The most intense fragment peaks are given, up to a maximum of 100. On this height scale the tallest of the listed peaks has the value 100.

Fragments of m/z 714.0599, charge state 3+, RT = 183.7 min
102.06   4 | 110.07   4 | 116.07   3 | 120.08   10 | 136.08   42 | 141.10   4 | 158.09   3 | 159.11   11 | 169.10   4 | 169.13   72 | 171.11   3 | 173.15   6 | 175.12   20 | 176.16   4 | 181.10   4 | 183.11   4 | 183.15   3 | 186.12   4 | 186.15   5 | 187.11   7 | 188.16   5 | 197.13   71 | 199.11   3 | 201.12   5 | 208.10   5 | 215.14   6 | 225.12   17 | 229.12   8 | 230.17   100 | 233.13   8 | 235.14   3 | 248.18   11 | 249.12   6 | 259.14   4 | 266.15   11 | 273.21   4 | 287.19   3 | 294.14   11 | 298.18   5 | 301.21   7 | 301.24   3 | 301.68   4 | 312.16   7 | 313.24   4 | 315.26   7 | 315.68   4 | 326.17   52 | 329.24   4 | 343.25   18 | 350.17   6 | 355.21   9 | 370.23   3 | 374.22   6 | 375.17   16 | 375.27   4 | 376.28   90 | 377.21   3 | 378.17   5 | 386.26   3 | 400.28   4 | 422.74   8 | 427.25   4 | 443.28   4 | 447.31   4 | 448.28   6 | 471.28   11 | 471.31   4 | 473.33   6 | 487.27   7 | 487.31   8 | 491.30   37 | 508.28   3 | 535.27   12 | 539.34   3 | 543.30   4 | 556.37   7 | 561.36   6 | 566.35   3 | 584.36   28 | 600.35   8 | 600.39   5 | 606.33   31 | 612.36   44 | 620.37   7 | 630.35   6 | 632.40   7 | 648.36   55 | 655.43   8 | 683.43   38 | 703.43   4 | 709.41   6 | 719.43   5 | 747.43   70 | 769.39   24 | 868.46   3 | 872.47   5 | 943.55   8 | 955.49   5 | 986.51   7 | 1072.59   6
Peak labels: cleaved tag 230.17, y_1 376.28, b_5 747.43, b_4 648.36, internal-PVE 326.17, imm. Y 136.08, b_5-CH4SO 683.43, y_2 491.30, y_3 606.33, b_4-CH4SO 584.36, y_4 769.39, b_3 535.27, b_3-CH4SO 471.28, b_7 943.55, a_4 620.37, internal-SVY 350.17, b_8 1072.59, b_4-H2O 630.35, a_5 719.43, internal-VYD 378.17, y_6 955.49, imm. E 102.06, y_5 868.46, b_2-CH4SO 370.23, b_1 377.21
Possible identities:
1) [TMT6plex]-M[Oxidation]GTIVPVEISVYDDK[TMT6plex] (prob. 0.99)
Formula: C90[13C]8H160N18[15N]2O30S; Monoisotopic mass: 2139.1539 Da; Mass error: +1.9 ppm; Share of listed intensity explained: 51%; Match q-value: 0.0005; Protein: 50S ribosomal protein L11, chloroplastic (EHUX00137_LOCUS15802, R1FXR7); Location: 94-108; Order not shown by the fragments: G2-T3, P6-V7

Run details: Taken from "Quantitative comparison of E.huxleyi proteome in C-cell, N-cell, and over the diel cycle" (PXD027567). Taxon: Emiliania huxleyi. The peptides result from digestion with trypsin. Mass spectrometer Q Exactive HF, fragmentation HCD.